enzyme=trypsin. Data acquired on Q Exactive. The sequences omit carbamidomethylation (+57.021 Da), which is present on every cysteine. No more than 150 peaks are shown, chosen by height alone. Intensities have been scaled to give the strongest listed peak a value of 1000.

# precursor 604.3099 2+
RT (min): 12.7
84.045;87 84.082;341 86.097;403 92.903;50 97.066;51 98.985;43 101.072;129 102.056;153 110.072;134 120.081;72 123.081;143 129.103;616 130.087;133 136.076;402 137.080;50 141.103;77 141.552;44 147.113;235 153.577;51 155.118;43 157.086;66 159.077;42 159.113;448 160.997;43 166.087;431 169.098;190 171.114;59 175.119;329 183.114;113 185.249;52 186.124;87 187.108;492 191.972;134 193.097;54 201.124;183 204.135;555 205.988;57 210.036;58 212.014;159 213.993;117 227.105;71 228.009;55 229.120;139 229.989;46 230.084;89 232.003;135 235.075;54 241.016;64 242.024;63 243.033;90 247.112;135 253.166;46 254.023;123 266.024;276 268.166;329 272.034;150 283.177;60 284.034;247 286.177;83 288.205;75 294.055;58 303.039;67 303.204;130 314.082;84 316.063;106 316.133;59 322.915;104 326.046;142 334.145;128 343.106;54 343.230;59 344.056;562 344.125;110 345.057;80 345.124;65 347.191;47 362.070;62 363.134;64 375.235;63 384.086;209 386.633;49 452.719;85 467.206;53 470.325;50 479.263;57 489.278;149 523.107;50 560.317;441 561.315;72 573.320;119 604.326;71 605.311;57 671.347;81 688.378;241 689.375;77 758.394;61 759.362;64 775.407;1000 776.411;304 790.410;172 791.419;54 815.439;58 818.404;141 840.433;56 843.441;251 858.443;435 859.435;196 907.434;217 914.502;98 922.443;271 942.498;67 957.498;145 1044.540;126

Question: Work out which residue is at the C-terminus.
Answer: R = arginine.

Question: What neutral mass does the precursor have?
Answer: 1206.605 Da = 2 × (m/z − 1.00728).

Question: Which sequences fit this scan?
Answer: VSVM(ox)SQANSLR
Posterior probability: 99%

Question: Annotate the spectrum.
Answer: 84.045: immonium Q-NH3, 86.097: immonium L/I, 101.072: immonium Q, 159.113: a2, 169.098: b2-H2O, 175.119: y1, 187.108: b2, 268.166: b3-H2O, 286.177: b3, 288.205: y2, 316.133: internal SVM(ox)-H2O, 334.145: internal SVM(ox), 345.124: internal M(ox)SQ-H2O, 363.134: internal M(ox)SQ, 375.235: y3, 452.719: y8-H2O++, 489.278: y4, 560.317: y5, 561.315: y5 13C, 671.347: y6-NH3, 688.378: y6, 689.375: y6 13C, 775.407: y7, 776.411: y7 13C, 858.443: y8-CH4SO, 922.443: y8, 1044.540: y10-CH4SO

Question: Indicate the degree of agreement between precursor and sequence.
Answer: The m/z should be 604.3086 in theory, so the error is +2.1 ppm.